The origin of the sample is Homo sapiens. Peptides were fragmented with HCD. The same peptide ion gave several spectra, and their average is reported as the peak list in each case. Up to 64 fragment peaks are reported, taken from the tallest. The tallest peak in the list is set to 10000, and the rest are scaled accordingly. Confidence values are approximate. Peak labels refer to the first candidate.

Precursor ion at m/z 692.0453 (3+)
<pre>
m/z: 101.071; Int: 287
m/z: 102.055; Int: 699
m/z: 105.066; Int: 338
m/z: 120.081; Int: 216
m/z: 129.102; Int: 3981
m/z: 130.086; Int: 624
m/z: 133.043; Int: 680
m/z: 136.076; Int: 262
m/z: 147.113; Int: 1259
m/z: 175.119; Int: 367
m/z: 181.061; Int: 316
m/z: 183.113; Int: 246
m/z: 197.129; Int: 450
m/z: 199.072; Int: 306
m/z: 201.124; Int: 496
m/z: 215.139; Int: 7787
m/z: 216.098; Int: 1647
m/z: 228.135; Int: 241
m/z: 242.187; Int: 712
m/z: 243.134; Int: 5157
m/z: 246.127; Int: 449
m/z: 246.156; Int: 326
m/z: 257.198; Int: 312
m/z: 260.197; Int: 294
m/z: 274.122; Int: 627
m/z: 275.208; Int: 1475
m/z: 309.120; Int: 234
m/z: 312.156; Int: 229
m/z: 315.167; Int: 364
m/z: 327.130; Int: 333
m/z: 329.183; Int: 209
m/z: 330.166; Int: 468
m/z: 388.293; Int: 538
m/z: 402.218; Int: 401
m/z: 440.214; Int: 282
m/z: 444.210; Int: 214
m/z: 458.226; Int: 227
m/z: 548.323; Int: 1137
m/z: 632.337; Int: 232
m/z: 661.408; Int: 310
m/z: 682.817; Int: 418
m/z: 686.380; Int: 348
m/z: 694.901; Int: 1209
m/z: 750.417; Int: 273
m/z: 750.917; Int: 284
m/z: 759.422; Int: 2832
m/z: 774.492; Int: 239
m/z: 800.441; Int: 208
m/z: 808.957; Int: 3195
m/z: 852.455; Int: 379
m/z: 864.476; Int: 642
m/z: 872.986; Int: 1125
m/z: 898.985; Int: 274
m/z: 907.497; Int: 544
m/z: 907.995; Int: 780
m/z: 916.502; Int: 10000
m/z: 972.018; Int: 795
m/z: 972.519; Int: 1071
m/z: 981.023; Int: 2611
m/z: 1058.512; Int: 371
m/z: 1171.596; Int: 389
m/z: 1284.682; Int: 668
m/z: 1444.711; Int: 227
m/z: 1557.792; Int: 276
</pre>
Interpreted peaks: 101.071 -> immonium Q, 102.055 -> immonium E, 129.102 -> y1-H2O, 130.086 -> y1-NH3, 133.043 -> immonium C(cam), 147.113 -> y1, 183.113 -> int SL-H2O, 201.124 -> int SL, 215.139 -> a2, 216.098 -> int SQ, 228.135 -> int QV, 242.187 -> int LK, 243.134 -> b2, 246.127 -> int IC[Carbamidomethyl]-CO, 257.198 -> y2-H2O, 274.122 -> int IC[Carbamidomethyl], 275.208 -> y2, 312.156 -> b3-H2O, 315.167 -> int SQV, 330.166 -> b3, 388.293 -> y3, 402.218 -> int C[Carbamidomethyl]LK, 440.214 -> b4-H2O, 444.210 -> int ESQV, 458.226 -> b4, 548.323 -> y4, 661.408 -> y5, 694.901 -> y11^2, 750.417 -> y12-H2O^2, 750.917 -> y12-H2O^2+i, 759.422 -> y12^2, 774.492 -> y6, 800.441 -> y13-NH3^2, 808.957 -> y13^2, 864.476 -> y14-NH3^2, 872.986 -> y14^2, 907.497 -> y15-H2O^2, 907.995 -> y15-NH3^2, 916.502 -> y15^2, 972.018 -> y16-H2O^2, 972.519 -> y16-NH3^2, 981.023 -> y16^2, 1171.596 -> b10
Proposed peptides:
  LESQVESLREELIC[Carbamidomethyl]LKK | 99%
PTMs: carbamidomethylation on C14
Elemental formula: C89H156N24O30S
Cleavages seen: 13 of 16
From protein: Keratin, type I cuticular Ha4 (KRT34, O76011)
Protein's organism: Homo sapiens
Order taken from the database: S7-E10